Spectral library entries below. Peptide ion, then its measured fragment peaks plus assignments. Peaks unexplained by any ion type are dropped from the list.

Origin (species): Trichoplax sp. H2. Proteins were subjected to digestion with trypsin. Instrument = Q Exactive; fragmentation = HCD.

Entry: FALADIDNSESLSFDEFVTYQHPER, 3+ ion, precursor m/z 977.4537
136.075 141 imm Y
157.133 117 int AL-CO
175.118 460 y1
185.128 116 int AL
191.117 473 a2
199.070 84 int SE-H2O
201.123 266 int SL
217.081 65 int SE
219.112 999 b2
227.100 97 int PE
229.116 122 int DI
235.107 70 int SF
245.074 71 int DE
300.154 285 int LAD
332.195 445 b3
401.213 706 y3
518.257 110 b5
538.268 540 y4
666.330 111 y5
829.391 292 y6
930.439 573 y7
1035.968 87 y17^2+
1176.573 91 y9
1420.639 102 y11
1567.708 130 y12
1654.744 301 y13
Probability correct: 0.99

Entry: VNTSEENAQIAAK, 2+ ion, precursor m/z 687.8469
129.102 204 y1-H2O
130.086 131 y1-NH3
147.112 220 y1
197.092 147 b2-NH3
214.118 999 b2
216.098 170 int NT
218.149 345 y2
289.187 490 y3
315.165 119 b3
402.270 176 y4
715.406 206 y7
844.445 169 y8
1060.517 630 y10
1161.563 121 y11
Probability correct: 0.99

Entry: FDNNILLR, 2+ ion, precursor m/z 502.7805
86.097 872 imm L/I
87.056 50 imm N
88.040 27 imm D
120.081 999 imm F
175.119 262 y1
235.108 126 a2
263.102 90 b2
288.202 122 y2
401.287 223 y3
514.367 47 y4
628.405 31 y5
742.451 160 y6
857.479 33 y7
Probability correct: 0.99

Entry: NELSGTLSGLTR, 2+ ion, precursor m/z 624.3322
86.097 999 imm L/I
87.056 114 a1
102.055 127 imm E
175.119 165 y1
187.143 270 int TL-CO
197.128 31 int TL-H2O
201.123 49 int LS
215.139 170 int TL
216.097 400 a2
225.123 45 int EL-H2O
226.081 188 b2-H2O
243.133 30 int EL
244.092 577 b2
340.151 35 b3-NH3
357.176 246 b3
446.272 107 y4
533.302 160 y5
804.454 269 y8
891.484 538 y9
1004.570 252 y10
Probability correct: 0.98

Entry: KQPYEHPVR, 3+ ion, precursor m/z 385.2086
70.066 557 imm P
72.081 999 imm V
84.045 150 imm E-H2O
84.081 778 imm K-NH3
101.071 147 imm Q
102.055 32 imm E
110.071 622 imm H
136.076 31 imm Y
158.091 23 y1-NH3
175.119 190 y1
239.149 23 b2-H2O
240.133 31 b2-NH3
254.652 27 y4^2+
257.160 26 b2
371.239 198 y3
449.231 24 y7^2+
508.298 45 y4
Probability correct: 0.95